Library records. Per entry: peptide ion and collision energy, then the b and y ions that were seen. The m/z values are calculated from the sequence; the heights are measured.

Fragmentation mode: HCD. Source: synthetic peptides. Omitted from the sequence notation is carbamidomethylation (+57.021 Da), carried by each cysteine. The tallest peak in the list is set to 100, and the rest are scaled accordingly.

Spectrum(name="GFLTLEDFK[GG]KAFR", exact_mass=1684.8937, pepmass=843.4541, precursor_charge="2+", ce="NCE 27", mz=[175.119, 205.097, 318.181, 322.187, 393.224, 419.229, 521.319, 577.801, 634.343, 661.356, 684.867, 741.409, 763.457, 814.943, 910.526, 1025.553, 1154.595, 1165.589, 1267.679, 1368.727], y=[31, 36, 41, 13, 40, 46, 32, 14, 22, 14, 90, 79, 26, 14, 43, 74, 100, 18, 49, 46], label=["y1", "b2", "b3", "y2", "y3", "b4", "y4", "y8++", "y9++", "b6", "y10++", "y11++", "y5", "y12++", "y6", "y7", "y8", "b9", "y9", "y10"])

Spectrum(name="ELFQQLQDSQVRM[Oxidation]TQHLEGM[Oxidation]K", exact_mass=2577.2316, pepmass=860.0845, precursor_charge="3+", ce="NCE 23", mz=[243.134, 730.355, 788.882, 846.396, 860.920, 910.425, 966.967, 1030.996, 1095.026, 1168.560], y=[27, 18, 18, 27, 100, 45, 55, 45, 36, 27], label=["b2", "y6", "y13++", "y14++", "b14++", "y15++", "y16++", "y17++", "y18++", "y19++"])

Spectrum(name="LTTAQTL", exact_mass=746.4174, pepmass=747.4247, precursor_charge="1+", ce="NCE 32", mz=[132.102, 215.139, 233.150, 316.187, 361.208, 387.224, 432.245, 515.282, 533.293, 616.330], y=[71, 100, 55, 50, 61, 66, 8, 100, 11, 45], label=["y1", "b2", "y2", "b3", "y3", "b4", "y4", "b5", "y5", "b6"])

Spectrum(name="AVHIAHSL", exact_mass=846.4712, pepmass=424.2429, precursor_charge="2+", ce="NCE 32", mz=[110.071, 132.102, 171.113, 219.134, 308.172, 315.180, 339.190, 356.193, 358.696, 388.724, 421.256, 427.230, 492.293, 540.314, 629.352, 677.373, 716.384], y=[100, 31, 9, 40, 53, 25, 71, 29, 7, 8, 20, 31, 21, 23, 4, 24, 2], label=["Imm-H", "y1", "b2", "y2", "b3", "b6++", "y6++", "y3", "b7++", "y7++", "b4", "y4", "b5", "y5", "b6", "y6", "b7"])

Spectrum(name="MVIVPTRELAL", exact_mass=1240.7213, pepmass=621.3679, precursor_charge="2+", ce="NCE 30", mz=[132.102, 203.139, 231.116, 344.200, 400.237, 443.269, 799.467, 898.536, 926.513, 1011.620, 1039.597, 1110.634], y=[6, 3, 52, 42, 14, 3, 100, 26, 2, 35, 3, 5], label=["y1", "y2", "b2", "b3", "y7++", "b4", "y7", "y8", "b8", "y9", "b9", "b10"])

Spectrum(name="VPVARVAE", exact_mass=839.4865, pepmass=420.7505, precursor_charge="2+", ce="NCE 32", mz=[148.060, 197.128, 219.098, 262.171, 371.216, 474.267, 523.335, 545.304, 644.373, 741.425], y=[7, 18, 2, 3, 95, 4, 3, 93, 100, 49], label=["y1", "b2", "y2", "b5++", "y7++", "y4", "b5", "y5", "y6", "y7"])

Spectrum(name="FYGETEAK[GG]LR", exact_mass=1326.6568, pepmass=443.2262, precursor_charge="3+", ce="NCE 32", mz=[175.119, 265.674, 288.203, 301.193, 311.139, 368.160, 416.238, 480.759, 497.203, 530.341, 590.801, 598.251, 601.378, 730.421, 831.468, 960.511, 1017.532], y=[28, 1, 55, 4, 15, 10, 8, 2, 3, 54, 1, 2, 100, 38, 38, 8, 11], label=["y1", "y3++", "y2", "y4++", "b2", "b3", "y6++", "y7++", "b4", "y3", "y9++", "b5", "y4", "y5", "y6", "y7", "y8"])

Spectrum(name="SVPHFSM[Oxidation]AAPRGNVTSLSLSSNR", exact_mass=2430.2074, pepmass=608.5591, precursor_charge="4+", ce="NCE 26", mz=[175.119, 187.108, 288.659, 289.162, 332.175, 376.194, 388.717, 437.200, 463.226, 472.718, 489.910, 523.593, 576.310, 619.309, 663.342, 684.828, 734.362, 744.400, 749.043, 784.886, 828.402, 863.458, 884.944, 928.460, 944.429, 1006.005], y=[2, 7, 6, 2, 5, 23, 3, 2, 100, 5, 2, 2, 53, 9, 88, 18, 35, 7, 27, 27, 76, 19, 19, 25, 4, 4], label=["y1", "b2", "y5++", "y2", "y6++", "y3", "y7++", "b8++", "y4", "b9++", "b14+++", "b15+++", "y5", "b18+++", "y6", "b13++", "b14++", "y14++", "y21+++", "b15++", "b16++", "y8", "b17++", "b18++", "b9", "y19++"])

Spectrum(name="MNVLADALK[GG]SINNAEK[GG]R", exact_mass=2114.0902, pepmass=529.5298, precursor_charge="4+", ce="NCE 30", mz=[175.119, 246.091, 309.172, 345.159, 366.193, 417.257, 423.215, 429.897, 458.243, 491.271, 523.273, 529.280, 529.613, 546.299, 553.292, 617.337, 644.342, 692.866, 700.884, 715.344, 731.379, 736.402, 785.406, 793.916, 829.434, 845.422, 885.977, 958.506, 1045.538], y=[17, 85, 6, 52, 6, 41, 13, 5, 11, 3, 17, 33, 4, 100, 6, 50, 89, 8, 39, 23, 36, 24, 16, 36, 66, 49, 40, 14, 36], label=["y1", "b2", "y4++", "b3", "y5++", "y2", "y6++", "y9+++", "b4", "y11+++", "y8++", "b5", "y12+++", "y3", "y13+++", "y4", "y9++", "b12++", "y10++", "b7", "y5", "y11++", "b14++", "y12++", "y13++", "y6", "y14++", "y7", "y8"])

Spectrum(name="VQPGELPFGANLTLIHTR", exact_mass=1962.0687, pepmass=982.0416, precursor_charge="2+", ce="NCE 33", mz=[175.119, 228.134, 276.167, 413.226, 511.251, 526.310, 548.317, 621.851, 624.335, 639.394, 670.378, 726.920, 740.441, 853.525, 868.478, 967.568, 996.515, 1038.605, 1095.627, 1242.695, 1339.748, 1452.832, 1735.949], y=[4, 13, 5, 14, 2, 7, 1, 2, 6, 4, 21, 8, 7, 5, 43, 10, 1, 5, 16, 9, 100, 9, 10], label=["y1", "b2", "y2", "y3", "b5", "y4", "y10++", "y11++", "b6", "y5", "y12++", "y13++", "y6", "y7", "y16++", "y8", "b10", "y9", "y10", "y11", "y12", "y13", "y16"])

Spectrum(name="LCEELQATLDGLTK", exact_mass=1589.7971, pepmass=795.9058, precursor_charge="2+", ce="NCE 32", mz=[147.113, 248.160, 274.122, 361.245, 403.165, 418.266, 532.207, 533.293, 645.291, 646.377, 739.364, 747.425, 773.350, 818.462, 844.387, 945.435, 946.520, 1059.604, 1188.647, 1317.690, 1477.720], y=[11, 32, 100, 6, 37, 67, 57, 36, 10, 29, 3, 56, 5, 86, 3, 1, 61, 46, 33, 55, 3], label=["y1", "y2", "b2", "y3", "b3", "y4", "b4", "y5", "b5", "y6", "y13++", "y7", "b6", "y8", "b7", "b8", "y9", "y10", "y11", "y12", "y13"])